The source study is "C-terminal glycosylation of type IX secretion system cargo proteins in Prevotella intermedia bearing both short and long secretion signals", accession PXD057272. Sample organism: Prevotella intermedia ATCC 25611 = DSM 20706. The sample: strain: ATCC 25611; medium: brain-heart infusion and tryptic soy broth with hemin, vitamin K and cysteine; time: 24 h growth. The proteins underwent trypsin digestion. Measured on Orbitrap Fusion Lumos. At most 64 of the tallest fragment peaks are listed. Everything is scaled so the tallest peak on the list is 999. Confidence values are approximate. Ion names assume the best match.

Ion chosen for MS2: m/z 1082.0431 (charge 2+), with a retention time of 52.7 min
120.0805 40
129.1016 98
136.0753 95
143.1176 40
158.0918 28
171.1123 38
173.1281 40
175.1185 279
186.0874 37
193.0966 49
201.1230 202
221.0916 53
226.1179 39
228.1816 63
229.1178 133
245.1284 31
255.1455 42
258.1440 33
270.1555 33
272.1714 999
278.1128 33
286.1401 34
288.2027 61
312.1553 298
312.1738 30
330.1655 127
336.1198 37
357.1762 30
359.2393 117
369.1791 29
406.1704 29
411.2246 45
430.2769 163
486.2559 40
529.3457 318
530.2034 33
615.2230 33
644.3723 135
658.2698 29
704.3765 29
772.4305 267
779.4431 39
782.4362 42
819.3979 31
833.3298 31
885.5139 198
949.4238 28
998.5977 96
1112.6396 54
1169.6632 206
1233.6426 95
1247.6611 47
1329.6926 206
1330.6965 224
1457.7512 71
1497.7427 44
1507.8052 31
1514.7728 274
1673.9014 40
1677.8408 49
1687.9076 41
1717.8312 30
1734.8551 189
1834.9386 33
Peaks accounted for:
| m/z | ion |
|---|---|
| 175.1185 | y1 +R |
| 288.2027 | y2 +I |
| 359.2393 | y3 +A |
| 430.2769 | y4 +A |
| 529.3457 | y5 +V |
| 644.3723 | y6 +D |
| 772.4305 | y7 +Q |
| 885.5139 | y8 +I |
| 998.5977 | y9 +L |
| 1112.6396 | y10 +N |
| 1169.6632 | y11 +G |
| 1329.6926 | y12 +C[Carbamidomethyl] |
| 1457.7512 | y13 +Q |
| 1514.7728 | y14 +G |
| 1677.8408 | y15 +Y |
| 1734.8551 | y16 +G |
| 229.1178 | b2 +DL |
| 330.1655 | b3 +T |
| 486.2559 | b5 +VG |
| 158.0918 | y1-17 |
| 1497.7427 | y14-17 |
| 1717.8312 | y16-17 |
| 312.1553 | b3-18 |
| 411.2246 | b4-18 |
| 201.1230 | a2 |
| 143.1176 | internal-VA-28 |
| 171.1123 | internal-VA |
| 186.0874 | internal-GQ |
| 193.0966 | internal-GY-28 |
| 221.0916 | internal-GY |
| 258.1440 | internal-TVG |
| 278.1128 | internal-GYG |
| 286.1401 | internal-DVA |
| 357.1762 | internal-IQD |
| 406.1704 | internal-GYGQ |
| 136.0753 | Y immonium |
| 1330.6965 | y12 M+1 |
Proposed peptides:
- DLTVGYGQC[Carbamidomethyl]GNLIQDVAAIR (confidence 99%)
Mods: carbamidomethylation on C9
Mass error: -3.4 ppm
Bonds covered: 18 of 19
Observed mass: 2162.072 Da
Residues the ladder does not order: D1-L2